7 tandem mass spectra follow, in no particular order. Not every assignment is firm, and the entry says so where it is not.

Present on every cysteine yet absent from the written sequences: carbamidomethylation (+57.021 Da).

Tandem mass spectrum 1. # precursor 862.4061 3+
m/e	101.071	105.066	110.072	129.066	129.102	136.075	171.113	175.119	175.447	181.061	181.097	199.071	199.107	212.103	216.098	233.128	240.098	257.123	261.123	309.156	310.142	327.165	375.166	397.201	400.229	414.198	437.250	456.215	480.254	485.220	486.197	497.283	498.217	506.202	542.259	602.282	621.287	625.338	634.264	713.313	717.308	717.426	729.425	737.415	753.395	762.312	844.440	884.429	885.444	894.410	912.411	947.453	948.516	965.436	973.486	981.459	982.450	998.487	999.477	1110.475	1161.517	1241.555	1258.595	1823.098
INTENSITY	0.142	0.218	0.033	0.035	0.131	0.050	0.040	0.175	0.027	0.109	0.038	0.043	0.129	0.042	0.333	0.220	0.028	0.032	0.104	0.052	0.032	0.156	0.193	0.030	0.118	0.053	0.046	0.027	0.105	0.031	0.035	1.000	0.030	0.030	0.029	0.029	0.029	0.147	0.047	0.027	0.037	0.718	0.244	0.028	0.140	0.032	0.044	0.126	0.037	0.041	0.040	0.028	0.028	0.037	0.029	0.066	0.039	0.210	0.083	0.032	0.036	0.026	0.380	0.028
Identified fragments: imm Q = 101.071, internal AG = 129.066, imm Y = 136.075, internal PT-28 = 171.113, y1 = 175.119, internal PT-18 = 181.097, b2-17 = 199.071, internal PT = 199.107, b2 = 216.098, internal PY-28 = 233.128, internal QQ = 257.123, internal PY = 261.123, internal QPT-18 = 309.156, internal QPT = 327.165, internal PYN = 375.166, y3 = 400.229, b4 = 414.198, y4-17 = 480.254, internal MQQP = 485.220, y4 = 497.283, internal PYNM = 506.202, internal PTQSAG = 542.259, y10-17(2+) = 621.287, y5 = 625.338, internal PYNMQ = 634.264, y6 = 753.395, y7 = 884.429, y8-17 = 981.459, y8 = 998.487, y10-17 = 1241.555, y10 = 1258.595
Assignment: SQPTPTQSAGNGAQPYNMQQPPQR selected as M+2
Match confidence: tentative
Next best: SQPTPTQSAGN[+0.9840]GAQPYNMQQPPQR selected as M+1 (doubtful)
Deamidation and a 13C precursor both add about 1 Da.
From protein: non-specific serine/threonine protein kinase (ck-1b, V5IKR9)

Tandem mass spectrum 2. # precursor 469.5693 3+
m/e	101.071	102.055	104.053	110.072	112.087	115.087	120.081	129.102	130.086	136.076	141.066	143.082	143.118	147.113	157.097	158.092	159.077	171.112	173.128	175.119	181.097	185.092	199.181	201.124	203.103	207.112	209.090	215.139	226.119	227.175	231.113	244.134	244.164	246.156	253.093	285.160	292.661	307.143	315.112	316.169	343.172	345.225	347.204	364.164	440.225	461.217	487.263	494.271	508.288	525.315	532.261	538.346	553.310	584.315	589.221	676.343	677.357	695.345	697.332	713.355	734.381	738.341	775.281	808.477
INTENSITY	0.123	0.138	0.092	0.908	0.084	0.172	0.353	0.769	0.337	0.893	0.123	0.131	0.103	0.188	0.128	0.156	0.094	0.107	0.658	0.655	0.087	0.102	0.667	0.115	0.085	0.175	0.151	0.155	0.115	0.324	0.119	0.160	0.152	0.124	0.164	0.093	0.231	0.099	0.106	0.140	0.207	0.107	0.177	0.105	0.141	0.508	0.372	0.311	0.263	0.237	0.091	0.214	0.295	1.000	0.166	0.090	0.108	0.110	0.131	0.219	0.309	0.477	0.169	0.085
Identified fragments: imm R-17 = 112.087, y1-18 = 129.102, y1-17 = 130.086, imm Y = 136.076, y1 = 147.113, y4(2+) = 231.113, y2 = 307.143, b3 = 343.172, y3 = 364.164, b4 = 440.225, y4 = 461.217, a5 = 525.315, y5 = 532.261, b5 = 553.310
Assignment: ARDPLYGTAPGCK selected as M+1
Match confidence: confident
Next best: n/a
Chemical formula: C60H96N18O19S; Bonds covered: 8 of 12; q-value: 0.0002; From protein: SNF2-family ATP dependent chromatin remodeling factor snf21 (crf3-1, Q7RYI6); Residues whose order the peaks leave open: A1-D3, Y6-T8

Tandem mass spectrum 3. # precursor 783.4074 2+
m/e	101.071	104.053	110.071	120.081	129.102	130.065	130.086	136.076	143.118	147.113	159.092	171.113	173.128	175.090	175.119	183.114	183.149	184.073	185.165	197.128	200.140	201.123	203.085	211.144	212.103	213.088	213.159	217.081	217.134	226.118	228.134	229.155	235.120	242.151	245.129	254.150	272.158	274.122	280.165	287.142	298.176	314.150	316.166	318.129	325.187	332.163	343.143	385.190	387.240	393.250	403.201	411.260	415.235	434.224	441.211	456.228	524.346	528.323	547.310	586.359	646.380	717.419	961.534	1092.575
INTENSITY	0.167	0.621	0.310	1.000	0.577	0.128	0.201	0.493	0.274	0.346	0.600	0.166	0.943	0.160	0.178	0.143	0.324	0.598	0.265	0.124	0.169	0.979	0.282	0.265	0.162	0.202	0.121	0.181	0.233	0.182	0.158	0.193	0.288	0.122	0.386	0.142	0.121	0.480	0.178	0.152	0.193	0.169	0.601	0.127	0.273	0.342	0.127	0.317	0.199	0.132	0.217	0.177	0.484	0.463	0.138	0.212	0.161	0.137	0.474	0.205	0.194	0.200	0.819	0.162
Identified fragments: imm M = 104.053, imm F = 120.081, y1-18 = 129.102, y1-17 = 130.086, internal AV-28 = 143.118, y1 = 147.113, internal AV = 171.113, a2 = 173.128, internal MA-28 = 175.090, b2-18 = 183.114, internal VI-28 = 185.165, b2 = 201.123, internal MA = 203.085, internal VI = 213.159, internal PF-28 = 217.134, internal PF = 245.129, y2-18 = 272.158, internal MAA = 274.122, b3-18 = 314.150, internal LMA = 316.166, b3 = 332.163, b4-18 = 385.190, b4 = 403.201, internal PFAV = 415.235, y4 = 434.224, b5-18 = 456.228, y5 = 547.310, y6 = 646.380, y7 = 717.419, y9 = 961.534, y10 = 1092.575
Assignment: SLMAAMPFAVIGSE[+14.0157]K
Match confidence: fairly confident
Next best: n/a
Chemical formula: C70H116N16O20S2; Error: +0.6 ppm; Bonds covered: 10 of 14; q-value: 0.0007; From protein: Cell division control protein 12 (NCU03795, Q1K7H5); Residues whose order the peaks leave open: S1-L2, P7-F8, G12-E14

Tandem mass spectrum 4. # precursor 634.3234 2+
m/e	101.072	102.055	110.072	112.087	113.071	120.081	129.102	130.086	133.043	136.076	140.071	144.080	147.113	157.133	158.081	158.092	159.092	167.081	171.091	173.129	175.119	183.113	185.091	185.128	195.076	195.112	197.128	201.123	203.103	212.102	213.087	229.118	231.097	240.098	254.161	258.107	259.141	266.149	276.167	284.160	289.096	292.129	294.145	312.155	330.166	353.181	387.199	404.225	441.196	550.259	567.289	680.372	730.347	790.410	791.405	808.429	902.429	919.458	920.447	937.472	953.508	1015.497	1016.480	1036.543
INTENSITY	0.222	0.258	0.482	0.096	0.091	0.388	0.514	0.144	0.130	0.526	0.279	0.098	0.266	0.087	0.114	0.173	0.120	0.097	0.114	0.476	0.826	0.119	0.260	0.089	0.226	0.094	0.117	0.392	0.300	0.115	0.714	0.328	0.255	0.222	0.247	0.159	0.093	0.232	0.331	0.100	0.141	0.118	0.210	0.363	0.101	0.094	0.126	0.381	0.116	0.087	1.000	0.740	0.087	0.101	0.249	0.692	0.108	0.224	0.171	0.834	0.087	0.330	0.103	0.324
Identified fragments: imm Q = 101.072, a1 = 102.055, imm R-17 = 112.087, imm Y = 136.076, y1-17 = 158.092, internal TV-28 = 173.129, y1 = 175.119, internal TV-18 = 183.113, internal TV = 201.123, a2 = 203.103, b2-18 = 213.087, internal VE = 229.118, b2 = 231.097, internal EQ-18 = 240.098, internal EQ = 258.107, y2-17 = 259.141, y2 = 276.167, internal YQ = 292.129, b3-18 = 312.155, b3 = 330.166, y3-17 = 387.199, y3 = 404.225, b4-18 = 441.196, y4-17 = 550.259, y4 = 567.289, y5 = 680.372, y6-17 = 791.405, y6 = 808.429, y7-18 = 919.458, y7-17 = 920.447, y7 = 937.472, y8 = 1036.543
Assignment: ETVEQLYQTR selected as M+1
Match confidence: confident
Next best: n/a
Chemical formula: C54H87N15O20; Bonds covered: 8 of 9; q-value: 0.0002; From protein: Serine/threonine-protein kinase RIO1 (stk-52, F5HB11); Residues whose order the peaks leave open: E1-T2

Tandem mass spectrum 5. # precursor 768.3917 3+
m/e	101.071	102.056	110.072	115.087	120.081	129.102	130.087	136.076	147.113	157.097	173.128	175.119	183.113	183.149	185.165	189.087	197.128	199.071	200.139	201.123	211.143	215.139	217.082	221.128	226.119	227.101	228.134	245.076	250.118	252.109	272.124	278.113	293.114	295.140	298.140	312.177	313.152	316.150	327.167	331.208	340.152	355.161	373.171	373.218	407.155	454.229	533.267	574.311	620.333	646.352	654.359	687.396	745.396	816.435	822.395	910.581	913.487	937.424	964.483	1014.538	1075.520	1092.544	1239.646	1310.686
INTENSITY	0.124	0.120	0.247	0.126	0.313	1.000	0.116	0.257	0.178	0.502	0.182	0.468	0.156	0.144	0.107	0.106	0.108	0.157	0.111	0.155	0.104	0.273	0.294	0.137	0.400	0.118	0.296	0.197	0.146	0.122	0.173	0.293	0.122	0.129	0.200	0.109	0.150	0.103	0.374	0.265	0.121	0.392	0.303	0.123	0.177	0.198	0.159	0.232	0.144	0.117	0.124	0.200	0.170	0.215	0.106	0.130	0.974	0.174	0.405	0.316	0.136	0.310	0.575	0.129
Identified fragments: imm Q = 101.071, imm E = 102.056, imm H = 110.072, a2 = 129.102, imm Y = 136.076, b2 = 157.097, internal TV-28 = 173.128, y1 = 175.119, internal TV-18 = 183.113, internal DT-28 = 189.087, internal DT-18 = 199.071, internal IN-28 = 200.139, internal TV = 201.123, internal DT = 217.082, internal PQ = 226.119, internal PE = 227.101, internal IN = 228.134, internal NY-28 = 250.118, b3 = 272.124, internal NY = 278.113, internal YE = 293.114, internal EAP = 298.140, y2 = 312.177, internal VDT = 316.150, internal PQT = 327.167, b4-18 = 355.161, b4 = 373.171, internal NYE = 407.155, b5-18 = 454.229, y4 = 574.311, y10(2+) = 620.333, y5 = 687.396, y6 = 816.435, y7 = 913.487, y8 = 1014.538, y10 = 1239.646, y11 = 1310.686
Assignment: GVDTVINYEAPQTPEIYVHR selected as M+2
Match confidence: fairly confident
Next best: n/a
Chemical formula: C103H157N27O33; Bonds covered: 12 of 19; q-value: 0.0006; From protein: ATP-dependent RNA helicase drs1 (drh-11, P0C2N8); Residues whose order the peaks leave open: G1-V2, V5-E9, P11-Q12, Y17-V18

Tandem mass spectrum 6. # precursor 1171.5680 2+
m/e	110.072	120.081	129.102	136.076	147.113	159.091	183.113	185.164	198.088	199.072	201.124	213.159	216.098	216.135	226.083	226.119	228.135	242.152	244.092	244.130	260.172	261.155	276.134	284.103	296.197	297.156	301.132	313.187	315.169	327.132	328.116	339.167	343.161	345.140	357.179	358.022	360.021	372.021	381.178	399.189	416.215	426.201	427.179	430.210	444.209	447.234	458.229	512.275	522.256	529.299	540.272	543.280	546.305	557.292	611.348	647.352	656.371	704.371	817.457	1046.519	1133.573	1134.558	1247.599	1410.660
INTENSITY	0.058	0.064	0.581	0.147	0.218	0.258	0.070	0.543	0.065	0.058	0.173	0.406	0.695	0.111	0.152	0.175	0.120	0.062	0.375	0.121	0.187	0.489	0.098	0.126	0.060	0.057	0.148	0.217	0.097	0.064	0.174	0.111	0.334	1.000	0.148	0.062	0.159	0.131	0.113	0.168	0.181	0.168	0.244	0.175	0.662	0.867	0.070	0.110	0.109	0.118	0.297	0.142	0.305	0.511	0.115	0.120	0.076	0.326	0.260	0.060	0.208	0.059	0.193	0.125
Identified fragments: imm F = 120.081, y1-18 = 129.102, imm Y = 136.076, y1 = 147.113, imm W = 159.091, internal VT-18 = 183.113, a2 = 185.164, internal TN-18 = 198.088, internal VT = 201.124, b2 = 213.159, internal TN = 216.098, internal NE-18 = 226.083, internal NE = 244.092, y2-17 = 244.130, y2 = 261.155, b3-18 = 296.197, internal WN = 301.132, internal TNE-18 = 327.132, internal NEV = 343.161, internal TNE = 345.140, y3-17 = 430.210, internal VTNE = 444.209, y3 = 447.234, a5 = 529.299, b5-17 = 540.272, y4 = 546.305, b5 = 557.292, y5 = 647.352, y6 = 704.371, y7 = 817.457, y9 = 1046.519, y10 = 1133.573, y11 = 1247.599, b12 = 1410.660
Assignment: IVTNEVQ[+0.9840]FYNSNDLGTVWNK
Match confidence: tentative
Next best: IVTNEVQFYNSNDLGTVWNK selected as M+1 (doubtful)
Deamidation and a 13C precursor both add about 1 Da.
From protein: Eukaryotic translation initiation factor 2A (NCU06099, Q7S5I8)

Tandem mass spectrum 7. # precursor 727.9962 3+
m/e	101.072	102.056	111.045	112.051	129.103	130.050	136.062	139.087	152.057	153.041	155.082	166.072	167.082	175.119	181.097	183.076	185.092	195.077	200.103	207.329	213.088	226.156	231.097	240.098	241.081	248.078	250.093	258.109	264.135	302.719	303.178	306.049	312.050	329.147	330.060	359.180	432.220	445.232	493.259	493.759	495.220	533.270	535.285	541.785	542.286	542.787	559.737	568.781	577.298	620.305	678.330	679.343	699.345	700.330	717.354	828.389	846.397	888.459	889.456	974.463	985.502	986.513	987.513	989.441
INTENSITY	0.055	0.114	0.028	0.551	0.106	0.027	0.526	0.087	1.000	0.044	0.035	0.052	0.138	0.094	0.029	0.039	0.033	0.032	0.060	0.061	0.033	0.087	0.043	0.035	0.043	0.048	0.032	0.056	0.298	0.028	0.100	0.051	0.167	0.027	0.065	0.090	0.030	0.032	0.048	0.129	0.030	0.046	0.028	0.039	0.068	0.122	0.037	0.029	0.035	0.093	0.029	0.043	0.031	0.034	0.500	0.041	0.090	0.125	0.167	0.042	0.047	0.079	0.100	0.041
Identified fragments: imm Q = 101.072, a1 = 102.056, y1 = 175.119, b2-18 = 213.088, b2 = 231.097, y2 = 303.178, internal EAQ = 329.147, y6(2+) = 359.180, y3 = 432.220, b9-18(2+) = 495.220, y4 = 533.270, b10-18(2+) = 559.737, y5 = 620.305, y6-18 = 699.345, y6-17 = 700.330, y6 = 717.354, y7-18 = 828.389, y7 = 846.397, y8 = 974.463, b9-18 = 989.441
Assignment: ETT[+79.9663]PKPTATEAQEPSTEQR selected as M+1
Match confidence: leaning
Next best: ETTPKPT[+79.9663]ATEAQEPSTEQR selected as M+1 (doubtful); ETTPKPTAT[+79.9663]EAQEPSTEQR selected as M+1 (doubtful)
Localization is not certain.
From protein: Nuclear condensin complex subunit 3 (NCU06216, Q7SBA7)

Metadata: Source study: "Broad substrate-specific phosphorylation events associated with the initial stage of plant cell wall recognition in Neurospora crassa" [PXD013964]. Taxon: Neurospora crassa. Enzymatic digestion was performed using trypsin. What were the spectra measured on? Q Exactive.